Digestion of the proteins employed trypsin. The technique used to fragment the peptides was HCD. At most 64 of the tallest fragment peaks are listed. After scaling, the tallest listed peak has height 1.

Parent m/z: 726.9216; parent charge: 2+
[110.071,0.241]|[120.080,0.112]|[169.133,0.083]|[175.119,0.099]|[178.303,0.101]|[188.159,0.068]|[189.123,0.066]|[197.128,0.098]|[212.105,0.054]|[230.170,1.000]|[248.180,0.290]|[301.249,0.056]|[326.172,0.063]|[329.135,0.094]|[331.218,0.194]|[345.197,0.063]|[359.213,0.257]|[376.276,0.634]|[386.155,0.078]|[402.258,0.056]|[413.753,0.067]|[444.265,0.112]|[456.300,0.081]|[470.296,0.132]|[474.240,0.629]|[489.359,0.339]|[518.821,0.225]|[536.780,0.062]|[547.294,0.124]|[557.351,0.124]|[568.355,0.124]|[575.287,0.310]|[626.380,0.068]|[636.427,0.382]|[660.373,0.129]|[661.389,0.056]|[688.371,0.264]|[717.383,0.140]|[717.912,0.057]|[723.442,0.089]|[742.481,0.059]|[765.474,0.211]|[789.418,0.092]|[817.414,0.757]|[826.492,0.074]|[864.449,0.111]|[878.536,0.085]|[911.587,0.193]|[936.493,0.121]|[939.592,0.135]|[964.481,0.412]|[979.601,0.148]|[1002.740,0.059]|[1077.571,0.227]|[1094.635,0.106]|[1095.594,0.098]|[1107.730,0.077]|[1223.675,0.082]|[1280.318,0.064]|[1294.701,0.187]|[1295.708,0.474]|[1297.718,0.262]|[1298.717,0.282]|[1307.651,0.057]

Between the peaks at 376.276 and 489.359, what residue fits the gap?
The spacing comes out at 113.083. That corresponds to leucine or isoleucine (L/I), residue mass 113.084.

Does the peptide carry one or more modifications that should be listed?
Yes: a TMT 6/10/11-plex tag on the N-terminus and a TMT 6/10/11-plex tag on K8.

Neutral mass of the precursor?
From (m/z − 1.00728) × 2 we get 1451.829 Da.

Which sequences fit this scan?
1. [TMT6plex]-EDTLEFLK[TMT6plex] (prob. 99%)

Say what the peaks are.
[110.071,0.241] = ?|[120.080,0.112] = immonium F|[169.133,0.083] = ?|[175.119,0.099] = ?|[178.303,0.101] = ?|[188.159,0.068] = ?|[189.123,0.066] = ?|[197.128,0.098] = ?|[212.105,0.054] = ?|[230.170,1.000] = cleaved tag|[248.180,0.290] = ?|[301.249,0.056] = ?|[326.172,0.063] = ?|[329.135,0.094] = ?|[331.218,0.194] = a_1|[345.197,0.063] = ?|[359.213,0.257] = b_1|[376.276,0.634] = y_1|[386.155,0.078] = ?|[402.258,0.056] = ?|[413.753,0.067] = ?|[444.265,0.112] = ?|[456.300,0.081] = ?|[470.296,0.132] = ?|[474.240,0.629] = b_2|[489.359,0.339] = y_2|[518.821,0.225] = ?|[536.780,0.062] = ?|[547.294,0.124] = a_3|[557.351,0.124] = ?|[568.355,0.124] = ?|[575.287,0.310] = b_3|[626.380,0.068] = ?|[636.427,0.382] = y_3|[660.373,0.129] = a_4|[661.389,0.056] = ?|[688.371,0.264] = b_4|[717.383,0.140] = ?|[717.912,0.057] = p-H2O 2+|[723.442,0.089] = ?|[742.481,0.059] = ?|[765.474,0.211] = y_4|[789.418,0.092] = a_5|[817.414,0.757] = b_5|[826.492,0.074] = ?|[864.449,0.111] = ?|[878.536,0.085] = ?|[911.587,0.193] = ?|[936.493,0.121] = a_6|[939.592,0.135] = ?|[964.481,0.412] = b_6|[979.601,0.148] = y_6|[1002.740,0.059] = ?|[1077.571,0.227] = b_7|[1094.635,0.106] = y_7|[1095.594,0.098] = ?|[1107.730,0.077] = ?|[1223.675,0.082] = ?|[1280.318,0.064] = ?|[1294.701,0.187] = ?|[1295.708,0.474] = ?|[1297.718,0.262] = ?|[1298.717,0.282] = ?|[1307.651,0.057] = ?

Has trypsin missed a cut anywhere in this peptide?
No missed cleavages.

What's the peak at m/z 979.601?
m/z 979.601 corresponds to y_6, i.e. the last 6 residues (TLEFLK), charge 1+.

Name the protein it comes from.
Condensin complex subunit 1 (Ncapd2, Q8K2Z4, Mus musculus), residues 79 to 86.